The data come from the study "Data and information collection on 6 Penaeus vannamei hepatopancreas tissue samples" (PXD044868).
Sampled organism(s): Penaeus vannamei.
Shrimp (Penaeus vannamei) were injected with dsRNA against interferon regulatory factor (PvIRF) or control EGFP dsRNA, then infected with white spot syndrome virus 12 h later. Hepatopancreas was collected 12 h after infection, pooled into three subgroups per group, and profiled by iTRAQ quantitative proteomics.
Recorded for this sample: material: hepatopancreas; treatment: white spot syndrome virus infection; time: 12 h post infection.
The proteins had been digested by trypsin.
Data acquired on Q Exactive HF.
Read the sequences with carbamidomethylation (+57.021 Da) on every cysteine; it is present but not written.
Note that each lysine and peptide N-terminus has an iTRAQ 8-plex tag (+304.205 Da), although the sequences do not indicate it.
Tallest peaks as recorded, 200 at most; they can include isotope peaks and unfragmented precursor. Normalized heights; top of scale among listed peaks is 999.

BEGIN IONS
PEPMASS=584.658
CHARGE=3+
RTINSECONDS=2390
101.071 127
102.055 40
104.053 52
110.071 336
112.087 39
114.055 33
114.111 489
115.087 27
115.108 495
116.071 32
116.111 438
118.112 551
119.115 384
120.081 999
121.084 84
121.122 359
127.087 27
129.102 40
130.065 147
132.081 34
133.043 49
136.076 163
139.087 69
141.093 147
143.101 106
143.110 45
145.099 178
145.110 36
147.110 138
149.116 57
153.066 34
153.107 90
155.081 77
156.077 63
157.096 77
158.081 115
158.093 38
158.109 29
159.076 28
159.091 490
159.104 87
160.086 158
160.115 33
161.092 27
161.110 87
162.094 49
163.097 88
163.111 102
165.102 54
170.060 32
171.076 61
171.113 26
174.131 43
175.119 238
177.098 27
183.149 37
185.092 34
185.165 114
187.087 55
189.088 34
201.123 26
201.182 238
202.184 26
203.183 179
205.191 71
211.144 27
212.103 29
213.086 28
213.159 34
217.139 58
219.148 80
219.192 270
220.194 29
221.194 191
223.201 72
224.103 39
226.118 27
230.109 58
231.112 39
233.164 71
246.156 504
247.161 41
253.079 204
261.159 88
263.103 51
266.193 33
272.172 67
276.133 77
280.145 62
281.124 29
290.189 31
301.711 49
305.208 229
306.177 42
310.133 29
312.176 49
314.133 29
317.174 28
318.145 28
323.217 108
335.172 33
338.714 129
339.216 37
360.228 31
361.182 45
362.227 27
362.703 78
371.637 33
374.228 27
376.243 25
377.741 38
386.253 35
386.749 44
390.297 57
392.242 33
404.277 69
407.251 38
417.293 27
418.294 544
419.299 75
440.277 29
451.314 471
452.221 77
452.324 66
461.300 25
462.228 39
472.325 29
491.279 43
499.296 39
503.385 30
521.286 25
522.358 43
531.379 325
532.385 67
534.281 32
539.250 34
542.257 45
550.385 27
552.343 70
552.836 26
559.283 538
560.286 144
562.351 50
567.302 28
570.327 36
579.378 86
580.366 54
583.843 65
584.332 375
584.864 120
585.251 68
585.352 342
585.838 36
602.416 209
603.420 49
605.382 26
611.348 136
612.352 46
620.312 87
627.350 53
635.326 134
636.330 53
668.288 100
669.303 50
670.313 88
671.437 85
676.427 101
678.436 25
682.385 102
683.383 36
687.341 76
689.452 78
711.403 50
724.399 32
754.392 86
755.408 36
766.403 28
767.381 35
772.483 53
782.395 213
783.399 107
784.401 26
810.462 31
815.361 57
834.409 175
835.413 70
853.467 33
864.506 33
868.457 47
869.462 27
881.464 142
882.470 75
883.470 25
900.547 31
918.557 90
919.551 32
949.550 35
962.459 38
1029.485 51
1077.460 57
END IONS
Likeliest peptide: LIASTQFQPTDAR
Probability correct: 0.99
Could also be: none close
Chemical formula: C70[13C]7H126N21[15N]O24; Calculated monoisotopic mass: 1750.9521 Da; Backbone bonds with an ion: 12 of 12; Protein match: Aminopeptidase (C7M84_014558, A0A423ST31); Taxon: Penaeus vannamei; Neutral mass: 1750.952 Da
Fragment matches:
m/z 175.12: y1
m/z 246.16: y2
m/z 361.18: y3
m/z 462.23: y4
m/z 559.28: y5
m/z 280.15: y5++
m/z 687.34: y6
m/z 834.41: y7
m/z 962.46: y8
m/z 418.29: b1
m/z 531.38: b2
m/z 602.42: b3
m/z 689.45: b4
m/z 918.56: b6
m/z 158.09: y1-NH3
m/z 542.26: y5-NH3
m/z 670.31: y6-NH3
m/z 335.17: y6-H2O++
m/z 671.44: b4-H2O
m/z 772.48: b5-H2O
m/z 900.55: b6-H2O
m/z 390.30: a1
m/z 503.39: a2
m/z 314.13: int. PTD
m/z 101.07: immonium Q
m/z 112.09: immonium R-NH3
m/z 114.11: tag reporter
m/z 115.11: tag reporter
m/z 116.11: tag reporter
m/z 118.11: tag reporter
m/z 119.12: tag reporter
m/z 121.12: tag reporter
m/z 247.16: y2 iso1
m/z 419.30: b1 iso1
m/z 532.39: b2 iso1
m/z 560.29: y5 iso1
m/z 603.42: b3 iso1
m/z 835.41: y7 iso1
Apparently also in the isolation window: SEGGFVWACK [z=3] - y1 451.31, b2 521.29, y2 611.35, b4 635.33, y3 682.39, b5 782.40, b6 881.46